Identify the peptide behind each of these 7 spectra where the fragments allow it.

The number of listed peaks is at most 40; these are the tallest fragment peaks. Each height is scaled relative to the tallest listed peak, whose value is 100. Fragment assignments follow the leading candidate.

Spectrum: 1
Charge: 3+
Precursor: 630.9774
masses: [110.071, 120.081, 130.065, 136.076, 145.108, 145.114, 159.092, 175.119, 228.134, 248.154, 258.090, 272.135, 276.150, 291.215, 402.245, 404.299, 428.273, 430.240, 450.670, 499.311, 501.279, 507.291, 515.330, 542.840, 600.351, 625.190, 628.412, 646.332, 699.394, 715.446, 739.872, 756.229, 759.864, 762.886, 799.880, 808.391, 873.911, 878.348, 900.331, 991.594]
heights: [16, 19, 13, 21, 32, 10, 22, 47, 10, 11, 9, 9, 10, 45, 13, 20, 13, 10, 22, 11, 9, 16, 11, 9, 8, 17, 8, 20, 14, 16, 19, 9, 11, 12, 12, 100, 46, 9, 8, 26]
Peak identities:
- y1+ +R, 175.119
- y3+ +LN, 402.245
- y4+ +I, 515.330
- y5+ +L, 628.412
- y6+ +S, 715.446
- y8+ +YL, 991.594
- y12++, 759.864
- y13++ +P, 808.391
- b1+ +(+144.10)-M, 276.150
- b6+, 900.331
- y2-NH3+, 272.135
- y13-NH3++, 799.880
- a1+, 248.154
- internal LN, 228.134
- internal PC(+57.02), 258.090
- internal PC(+57.02)TED(+21.98), 625.190
- immonium Y, 136.076
- cleaved tag, 145.108
Best match: (+144.10)-MPC(+57.02)TEDYLSLILNR with a sodium ion in place of a proton (+21.982 Da) (unlocalised) - 0.90

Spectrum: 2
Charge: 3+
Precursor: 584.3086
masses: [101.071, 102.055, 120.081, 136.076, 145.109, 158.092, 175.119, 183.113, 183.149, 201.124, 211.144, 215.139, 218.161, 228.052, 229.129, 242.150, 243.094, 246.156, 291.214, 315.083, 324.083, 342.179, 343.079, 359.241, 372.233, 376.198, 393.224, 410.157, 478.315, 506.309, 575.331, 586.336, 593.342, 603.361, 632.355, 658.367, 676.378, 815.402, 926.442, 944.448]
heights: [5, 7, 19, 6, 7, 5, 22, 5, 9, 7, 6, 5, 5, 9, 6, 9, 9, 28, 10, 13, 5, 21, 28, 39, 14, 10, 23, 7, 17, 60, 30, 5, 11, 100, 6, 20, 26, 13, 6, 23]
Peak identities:
- y1+ +R, 175.119
- y3+ +FA, 393.224
- y5+ +PL, 603.361
- y7+ +N(-17.03)D, 815.402
- y8+ +E, 944.448
- b1+ +(+144.10)-T, 246.156
- b2+ +I, 359.241
- b3+ +F, 506.309
- b4+ +S, 593.342
- y1-NH3+, 158.092
- y2-NH3+, 229.129
- y3-NH3+, 376.198
- y5-NH3+, 586.336
- y8-H2O+, 926.442
- b4-H2O+, 575.331
- b5-H2O+, 676.378
- a1+, 218.161
- a3+, 478.315
- internal PL-CO, 183.149
- internal PL, 211.144
- internal TL, 215.139
- immonium E, 102.055
- immonium F, 120.081
- cleaved tag, 145.109
Best match: (+144.10)-TIFSTLEN(-17.03)DPLFAR - 0.75

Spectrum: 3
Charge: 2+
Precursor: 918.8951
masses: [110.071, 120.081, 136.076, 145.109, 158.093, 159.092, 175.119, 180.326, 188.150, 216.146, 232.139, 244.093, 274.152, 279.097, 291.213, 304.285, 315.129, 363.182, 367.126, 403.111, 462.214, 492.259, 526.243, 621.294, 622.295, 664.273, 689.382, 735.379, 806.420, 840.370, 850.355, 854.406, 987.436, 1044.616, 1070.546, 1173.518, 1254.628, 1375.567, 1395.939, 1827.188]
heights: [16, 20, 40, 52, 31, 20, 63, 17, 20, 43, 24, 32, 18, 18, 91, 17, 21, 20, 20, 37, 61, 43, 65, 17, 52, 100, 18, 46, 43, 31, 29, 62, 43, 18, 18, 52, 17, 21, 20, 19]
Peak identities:
- y1+ +R, 175.119
- y2+ +G, 232.139
- y3+ +M, 363.182
- y4+ +Y, 526.243
- y7+ +AQN(+0.98), 840.370
- y8+ +F, 987.436
- y9+ +W, 1173.518
- y11+ +SD, 1375.567
- b1+ +(+144.10)-A, 216.146
- b3+ +MD, 462.214
- b5+ +SD, 664.273
- b6+ +W, 850.355
- y1-NH3+, 158.093
- a1+, 188.150
- internal QN(+0.98), 244.093
- internal N(+0.98)Y, 279.097
- internal AQN(+0.98), 315.129
- immonium F, 120.081
- immonium Y, 136.076
- immonium W, 159.092
- cleaved tag, 145.109
Best match: (+144.10)-AMDSDWFAQN(+0.98)YMGR - 0.95
Calculated monoisotopic mass: 1835.7729 Da; Mass error: +1.5 ppm; Matched intensity: 58%

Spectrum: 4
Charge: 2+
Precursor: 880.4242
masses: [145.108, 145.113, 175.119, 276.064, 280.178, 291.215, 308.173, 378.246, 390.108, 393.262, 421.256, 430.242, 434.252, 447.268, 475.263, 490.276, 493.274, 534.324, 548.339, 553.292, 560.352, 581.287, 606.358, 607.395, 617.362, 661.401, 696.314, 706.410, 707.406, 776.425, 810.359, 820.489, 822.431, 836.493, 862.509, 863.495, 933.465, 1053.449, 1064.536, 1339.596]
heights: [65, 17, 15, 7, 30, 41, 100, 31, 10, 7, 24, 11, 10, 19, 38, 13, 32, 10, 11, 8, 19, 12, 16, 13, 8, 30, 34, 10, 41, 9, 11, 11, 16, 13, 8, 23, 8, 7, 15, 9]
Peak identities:
- y1+ +K(+144.10), 291.215
- y2+ +S, 378.246
- y3+ +S(+27.99), 493.274
- y4+ +I, 606.358
- y5+ +T, 707.406
- y6+ +D, 822.431
- y8+ +NQ, 1064.536
- y10+ +C(+57.02)D, 1339.596
- b1+ +(+144.10)-Y, 308.173
- b2+ +I, 421.256
- b3+ +C(+57.02), 581.287
- b4+ +D, 696.314
- b5+ +N, 810.359
- b7+ +QD, 1053.449
- y3-H2O+, 475.263
- y7-NH3+, 933.465
- a1+, 280.178
- a2+, 393.262
- a3+, 553.292
- internal C(+57.02)D, 276.064
- internal C(+57.02)DN, 390.108
- cleaved tag, 145.108
Best match: (+144.10)-YIC(+57.02)DNQDTIS(+27.99)SK(+144.10) - 0.90
Calculated monoisotopic mass: 1758.8338 Da; Mass error: +0.0 ppm; Matched intensity: 69%

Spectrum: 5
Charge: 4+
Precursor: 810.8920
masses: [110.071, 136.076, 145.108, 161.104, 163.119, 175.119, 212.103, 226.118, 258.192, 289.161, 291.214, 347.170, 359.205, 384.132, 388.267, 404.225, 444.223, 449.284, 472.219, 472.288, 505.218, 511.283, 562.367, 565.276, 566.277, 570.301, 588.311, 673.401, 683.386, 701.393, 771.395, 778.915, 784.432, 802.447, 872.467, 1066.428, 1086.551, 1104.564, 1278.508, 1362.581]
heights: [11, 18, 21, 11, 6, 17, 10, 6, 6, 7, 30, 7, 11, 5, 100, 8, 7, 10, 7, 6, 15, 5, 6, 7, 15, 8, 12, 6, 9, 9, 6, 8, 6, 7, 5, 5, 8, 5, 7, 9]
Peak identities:
- y1+ +K(+144.10), 291.214
- y2+ +P, 388.267
- y5+ +HMD, 771.395
- b3+ +(+144.10)-TTG, 404.225
- b5+ +PS, 588.311
- b6+ +L, 701.393
- b7+ +T, 802.447
- b11+, 1104.564
- b5-H2O+, 570.301
- b6-H2O+, 683.386
- b7-H2O+, 784.432
- b11-H2O+, 1086.551
- a6+, 673.401
- internal PGG, 212.103
- internal HMD, 384.132
- internal PPGGY, 472.219
- immonium H, 110.071
- immonium Y, 136.076
- cleaved tag, 145.108
Best match: (+144.10)-TTGPSLTGTSGPPGGYPN(+0.98)GEGYYLHMDPK(+144.10) - 0.60 or (+144.10)-TTGPSLTGTSGPPGGYPNGEGYYLHMDPK(+144.10) as its M+1 isotope - 0.25
Deamidation and a 13C precursor both add about 1 Da.

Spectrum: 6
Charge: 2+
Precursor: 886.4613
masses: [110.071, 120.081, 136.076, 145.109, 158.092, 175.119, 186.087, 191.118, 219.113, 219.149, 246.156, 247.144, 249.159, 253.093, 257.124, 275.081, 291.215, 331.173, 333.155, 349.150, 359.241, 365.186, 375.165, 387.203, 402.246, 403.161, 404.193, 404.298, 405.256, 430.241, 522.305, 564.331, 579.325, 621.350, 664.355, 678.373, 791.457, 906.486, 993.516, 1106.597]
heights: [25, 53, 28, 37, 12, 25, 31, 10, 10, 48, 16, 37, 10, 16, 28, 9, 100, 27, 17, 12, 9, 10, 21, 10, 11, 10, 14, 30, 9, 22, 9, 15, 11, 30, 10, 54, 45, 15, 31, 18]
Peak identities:
- y1+ +K(+144.10), 291.215
- y2+ +I, 404.298
- y3+ +C(+57.02), 564.331
- y4+ +G, 621.350
- y5+ +G, 678.373
- y6+ +L, 791.457
- y7+ +D, 906.486
- y8+ +S, 993.516
- y9+ +L, 1106.597
- b2+ +VF, 247.144
- a2+, 219.149
- internal AN-CO, 158.092
- internal AN, 186.087
- internal FA-CO, 191.118
- internal FA, 219.113
- internal ANA, 257.124
- internal GGC(+57.02), 275.081
- internal FAN, 333.155
- internal NAY, 349.150
- internal FANA, 404.193
- immonium F, 120.081
- immonium Y, 136.076
- cleaved tag, 145.109
Best match: VFANAYLSDLGGC(+57.02)IK(+144.10) - 0.99
Calculated monoisotopic mass: 1770.9096 Da; Mass error: -0.9 ppm; Matched intensity: 73%

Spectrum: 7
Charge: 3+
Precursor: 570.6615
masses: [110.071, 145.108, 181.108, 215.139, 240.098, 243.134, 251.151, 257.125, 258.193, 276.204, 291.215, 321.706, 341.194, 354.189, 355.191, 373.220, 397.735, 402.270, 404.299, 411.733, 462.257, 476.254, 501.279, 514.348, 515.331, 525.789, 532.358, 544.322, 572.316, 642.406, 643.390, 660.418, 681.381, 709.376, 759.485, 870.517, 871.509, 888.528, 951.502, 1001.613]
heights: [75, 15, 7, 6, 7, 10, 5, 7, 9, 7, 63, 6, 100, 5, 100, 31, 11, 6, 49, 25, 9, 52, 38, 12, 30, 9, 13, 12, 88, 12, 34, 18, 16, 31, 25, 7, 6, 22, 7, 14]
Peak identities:
- y1+ +K(+144.10), 291.215
- y2+ +L, 404.299
- y3+ +Q, 532.358
- y4+ +Q, 660.418
- y5+ +V, 759.485
- y6+ +E, 888.528
- y7+ +L, 1001.613
- b1+ +(+144.10)-L, 258.193
- b2+ +N(+0.98), 373.220
- b3+ +Q, 501.279
- b4+ +A, 572.316
- b5+ +H, 709.376
- b5++, 355.191
- b6++ +L, 411.733
- b7+ +E, 951.502
- b7++, 476.254
- b8++ +V, 525.789
- y3-H2O+, 514.348
- y3-NH3+, 515.331
- y4-H2O+, 642.406
- y4-NH3+, 643.390
- y6-H2O+, 870.517
- y6-NH3+, 871.509
- a4+, 544.322
- a5+, 681.381
- internal LE-CO, 215.139
- internal LE, 243.134
- internal HL, 251.151
- internal QQ, 257.125
- immonium H, 110.071
- cleaved tag, 145.108
Best match: (+144.10)-LN(+0.98)QAHLEVQQLK(+144.10) - 0.99
Calculated monoisotopic mass: 1708.9716 Da; Mass error: -5.2 ppm; Matched intensity: 84%

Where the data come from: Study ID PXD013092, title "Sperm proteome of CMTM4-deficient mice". Source species: Mus musculus. Experimental condition: material: sperm; itraq mix: Cmtm4 knockout and wild type. Digest: trypsin. Instrument for these spectra: Q Exactive.